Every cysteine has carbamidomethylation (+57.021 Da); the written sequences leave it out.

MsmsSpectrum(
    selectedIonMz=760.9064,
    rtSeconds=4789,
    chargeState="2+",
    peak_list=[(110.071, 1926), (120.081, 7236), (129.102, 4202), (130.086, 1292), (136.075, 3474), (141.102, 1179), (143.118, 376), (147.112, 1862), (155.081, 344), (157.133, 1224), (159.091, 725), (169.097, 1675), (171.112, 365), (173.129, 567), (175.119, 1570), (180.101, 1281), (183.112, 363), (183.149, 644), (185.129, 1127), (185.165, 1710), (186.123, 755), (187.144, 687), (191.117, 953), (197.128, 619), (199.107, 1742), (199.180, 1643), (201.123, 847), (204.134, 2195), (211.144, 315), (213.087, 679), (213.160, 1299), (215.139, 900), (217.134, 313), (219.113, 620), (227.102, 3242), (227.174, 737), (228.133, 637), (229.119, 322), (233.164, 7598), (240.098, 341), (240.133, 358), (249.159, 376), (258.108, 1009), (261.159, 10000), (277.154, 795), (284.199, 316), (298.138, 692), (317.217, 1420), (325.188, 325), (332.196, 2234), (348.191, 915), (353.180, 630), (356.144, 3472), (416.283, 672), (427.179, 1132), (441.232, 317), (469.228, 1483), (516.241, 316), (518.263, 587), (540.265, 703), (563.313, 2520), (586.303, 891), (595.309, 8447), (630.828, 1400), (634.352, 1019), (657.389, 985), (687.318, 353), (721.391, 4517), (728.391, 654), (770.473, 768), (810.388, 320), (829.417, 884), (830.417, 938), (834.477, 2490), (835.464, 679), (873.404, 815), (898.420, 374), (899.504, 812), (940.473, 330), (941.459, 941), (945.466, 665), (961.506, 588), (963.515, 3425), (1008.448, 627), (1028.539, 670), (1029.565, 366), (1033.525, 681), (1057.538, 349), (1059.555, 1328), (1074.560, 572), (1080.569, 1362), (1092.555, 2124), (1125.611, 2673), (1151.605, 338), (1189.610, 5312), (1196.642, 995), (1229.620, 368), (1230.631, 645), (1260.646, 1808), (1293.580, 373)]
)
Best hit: IFAPEEISAM[Oxidation]VLGK, 99%
Modifications: oxidation on M10; Molecular formula: C69H113N15O21S; Theoretical neutral mass: 1519.7956 Da; Mass error: +1.7 ppm; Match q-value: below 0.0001; Protein match: Delta-aminolevulinic acid dehydratase (100120866, A0A7M7G5S9); Position in protein: 445-458; Taxon: Nasonia vitripennis; Order taken from the database: I1-F2, A9-M10
Peak annotations: y1 (147.112) | y2 (204.134) | y3 (317.217) | y4 (416.283) | y6 (634.352) | y7 (721.391) | y8 (834.477) | y9 (963.515) | y10 (1092.555) | y11 (1189.610) | y11 2+ (595.309) | y12 (1260.646) | y12 2+ (630.828) | b2 (261.159) | b3 (332.196) | y1-H2O (129.102) | y1-NH3 (130.086) | y2-H2O (186.123) | y7-CH4SO (657.389) | y8-CH4SO (770.473) | y11-CH4SO (1125.611) | y11-CH4SO 2+ (563.313) | y11-H2O 2+ (586.303) | y12-CH4SO (1196.642) | b9-H2O (940.473) | a2 (233.164) | int AP-CO (141.102) | int LG-CO (143.118) | int AP (169.097) | int LG (171.112) | int IS-CO (173.129) | int IS-H2O (183.112) | int VL-CO (185.165) | int FA-CO (191.117) | int PE-CO (199.107) | int IS (201.123) | int VL (213.160) | int FA (219.113) | int PE (227.102) | int APE (298.138) | int PEE (356.144) | int APEE (427.179) | int PEEI (469.228) | Imm-F (120.081)

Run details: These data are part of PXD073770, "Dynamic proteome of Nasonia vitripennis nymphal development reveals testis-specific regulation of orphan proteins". Taxon: Nasonia vitripennis. Enzymatic digestion was performed using trypsin. The measurements were made on Q Exactive HF.